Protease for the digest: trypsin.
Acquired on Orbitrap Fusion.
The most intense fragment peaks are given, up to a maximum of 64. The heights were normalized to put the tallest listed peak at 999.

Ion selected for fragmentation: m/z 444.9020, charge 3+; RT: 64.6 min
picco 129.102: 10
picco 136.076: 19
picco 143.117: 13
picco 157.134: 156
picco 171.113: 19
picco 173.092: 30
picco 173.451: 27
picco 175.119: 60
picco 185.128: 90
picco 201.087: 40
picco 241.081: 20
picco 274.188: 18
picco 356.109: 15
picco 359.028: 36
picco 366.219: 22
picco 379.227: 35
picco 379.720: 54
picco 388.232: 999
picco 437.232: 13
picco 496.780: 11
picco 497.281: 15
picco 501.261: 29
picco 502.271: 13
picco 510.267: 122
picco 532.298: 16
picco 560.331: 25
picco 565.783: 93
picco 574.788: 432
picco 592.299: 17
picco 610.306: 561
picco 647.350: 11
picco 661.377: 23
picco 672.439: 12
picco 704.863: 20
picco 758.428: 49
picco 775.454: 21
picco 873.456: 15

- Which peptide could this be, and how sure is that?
  LAEEDPTFRVR, almost certain

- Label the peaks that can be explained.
  388.232 y6 2+, 610.306 y10 2+, 574.788 y9 2+, 157.134 a2, 510.267 y8 2+, 565.783 y9-H2O 2+, 185.128 b2, 175.119 y1, 379.720 y6-NH3 2+, 758.428 y6-NH3, 201.087 int. AE, 379.227 y6-H2O 2+, 173.092 int. AE-CO, 501.261 y8-H2O 2+, 560.331 y4-NH3, 661.377 y5-NH3, 775.454 y6, 274.188 y2, 873.456 y7-NH3, 437.232 y7-NH3 2+